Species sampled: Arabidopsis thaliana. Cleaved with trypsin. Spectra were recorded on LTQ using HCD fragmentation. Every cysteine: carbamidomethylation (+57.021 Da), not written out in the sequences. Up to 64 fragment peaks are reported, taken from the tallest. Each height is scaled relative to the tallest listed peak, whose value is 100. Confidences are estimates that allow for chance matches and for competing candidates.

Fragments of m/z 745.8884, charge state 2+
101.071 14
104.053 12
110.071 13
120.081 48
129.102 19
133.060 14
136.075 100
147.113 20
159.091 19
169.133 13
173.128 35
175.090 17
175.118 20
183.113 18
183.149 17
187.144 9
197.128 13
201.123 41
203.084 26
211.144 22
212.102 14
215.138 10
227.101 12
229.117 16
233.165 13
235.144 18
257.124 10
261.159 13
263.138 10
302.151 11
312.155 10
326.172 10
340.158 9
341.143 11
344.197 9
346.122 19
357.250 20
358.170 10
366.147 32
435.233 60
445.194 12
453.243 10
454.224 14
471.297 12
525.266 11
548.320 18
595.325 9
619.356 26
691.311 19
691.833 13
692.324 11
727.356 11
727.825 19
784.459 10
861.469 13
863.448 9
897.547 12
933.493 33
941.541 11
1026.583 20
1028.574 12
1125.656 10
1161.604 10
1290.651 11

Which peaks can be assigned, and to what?
y1 175.118
y3 435.233
y4 548.320
y5 619.356
y7 933.493
y9 1161.604
y10 1290.651
b2 201.123
b4 445.194
b2-H2O 183.113
b3-H2O 312.155
a2 173.128
TED internal 346.122
Q immonium 101.071
Y immonium 136.075
W immonium 159.091

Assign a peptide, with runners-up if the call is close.
VTEDLWQALPYR 99%

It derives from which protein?
Valine--tRNA ligase, chloroplastic/mitochondrial 2 (EMB2247, F4KE63), residues 776 to 787 (shared; other genes: 3).

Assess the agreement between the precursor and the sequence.
The calculated m/z comes out at 745.8855, for an error of +3.8 ppm.

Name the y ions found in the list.
y1, y3, y4, y5, y7, y9 and y10.

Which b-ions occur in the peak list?
b2 and b4.